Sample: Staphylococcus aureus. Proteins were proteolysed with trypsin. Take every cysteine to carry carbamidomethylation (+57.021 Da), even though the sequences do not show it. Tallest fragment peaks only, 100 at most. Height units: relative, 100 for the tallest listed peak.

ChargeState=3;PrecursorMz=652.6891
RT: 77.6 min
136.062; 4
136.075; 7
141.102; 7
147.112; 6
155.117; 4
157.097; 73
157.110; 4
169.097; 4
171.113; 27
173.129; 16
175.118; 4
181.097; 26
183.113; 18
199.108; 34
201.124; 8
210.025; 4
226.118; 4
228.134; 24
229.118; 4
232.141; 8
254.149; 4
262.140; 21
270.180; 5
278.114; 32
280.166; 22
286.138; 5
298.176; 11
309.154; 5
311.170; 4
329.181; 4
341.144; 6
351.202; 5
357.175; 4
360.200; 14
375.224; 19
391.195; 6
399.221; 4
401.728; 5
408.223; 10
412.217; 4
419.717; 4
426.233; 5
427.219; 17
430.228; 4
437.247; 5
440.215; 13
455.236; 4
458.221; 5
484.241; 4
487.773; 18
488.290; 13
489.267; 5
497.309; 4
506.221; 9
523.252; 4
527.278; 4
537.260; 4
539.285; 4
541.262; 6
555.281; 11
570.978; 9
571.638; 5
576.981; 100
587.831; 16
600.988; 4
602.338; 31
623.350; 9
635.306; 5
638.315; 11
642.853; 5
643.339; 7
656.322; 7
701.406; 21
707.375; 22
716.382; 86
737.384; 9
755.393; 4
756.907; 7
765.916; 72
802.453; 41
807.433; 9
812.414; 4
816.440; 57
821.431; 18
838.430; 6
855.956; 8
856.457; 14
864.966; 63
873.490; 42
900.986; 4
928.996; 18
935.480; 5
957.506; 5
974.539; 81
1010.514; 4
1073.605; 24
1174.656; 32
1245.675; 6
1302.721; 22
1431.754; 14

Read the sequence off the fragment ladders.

The 3+ precursor at m/z 652.6891 corresponds to a neutral mass of 1955.045 Da.

y series, read from the C-terminus, starting from water plus a proton (19.018):
y1 175.118: +156.100 = R
y2 232.141: +57.023 = G
y3 360.200: +128.059 = Q
y4 488.290: +128.090 = K
y5 602.338: +114.048 = N
y6 701.406: +99.068 = V
y7 802.453: +101.047 = T
y8 873.490: +71.037 = A
y9 974.539: +101.049 = T
y10 1073.605: +99.066 = V
y11 1174.656: +101.051 = T
y 1302.721: +128.065 = a gap consistent with Q, or A + G
y 1431.754: +129.033 = E
Gap between the last y ion and the whole peptide (MH+): 524.30 = a stretch that the mass alone does not identify

b ions, from the N-terminus, starting at a proton (1.007):
b 157.097: +156.090 = a gap consistent with R, or G + V
b 228.134: +71.037 = A
b 426.233: +198.099 = a gap consistent with P + T

Joining the ladders at b 426.233 and y 1431.754: 99.07 = V

Together the steps give [156.090]A[198.099]VE[128.065]TVTATVNKQGR, with each open stretch written as its mass.

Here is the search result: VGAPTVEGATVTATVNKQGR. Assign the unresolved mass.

156.090 = VG (calculated 156.090)
198.099 = PT (calculated 198.100)
128.065 = GA (calculated 128.059)
Total: 1955.044 Da calculated, 1955.045 Da from the precursor.

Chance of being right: 0.99
Identified fragments:
AP-CO internal 141.102
b(2) 157.097
y(1)-H2O 157.110
AP internal 169.097
PT-CO internal 171.113
TV-CO internal 173.129
y(1) 175.118
PT-H2O internal 181.097
TV-H2O internal 183.113
PT internal 199.108
TV internal 201.124
GAP internal 226.118
b(3) 228.134
VE internal 229.118
y(2) 232.141
PTV-H2O internal 280.166
VEG internal 286.138
PTV internal 298.176
GATV internal 329.181
VEGA internal 357.175
y(3) 360.200
y(7)++ 401.728
b(5)-H2O 408.223
b(5) 426.233
PTVE internal 427.219
y(8)++ 437.247
PTVEG internal 484.241
y(9)++ 487.773
y(4) 488.290
PTVEGA internal 555.281
y(17)+++ 576.981
y(11)++ 587.831
y(5) 602.338
y(12)++ 623.350
y(13)-H2O++ 642.853
y(6) 701.406
y(14)-H2O++ 707.375
y(14)++ 716.382
y(15)-H2O++ 756.907
y(15)++ 765.916
y(7) 802.453
y(16)-H2O++ 807.433
y(16)++ 816.440
y(17)-H2O++ 855.956
y(8)-NH3 856.457
y(17)++ 864.966
y(8) 873.490
y(19)++ 928.996
y(9)-NH3 957.506
y(9) 974.539
y(10) 1073.605
y(11) 1174.656
y(13) 1302.721
y(14) 1431.754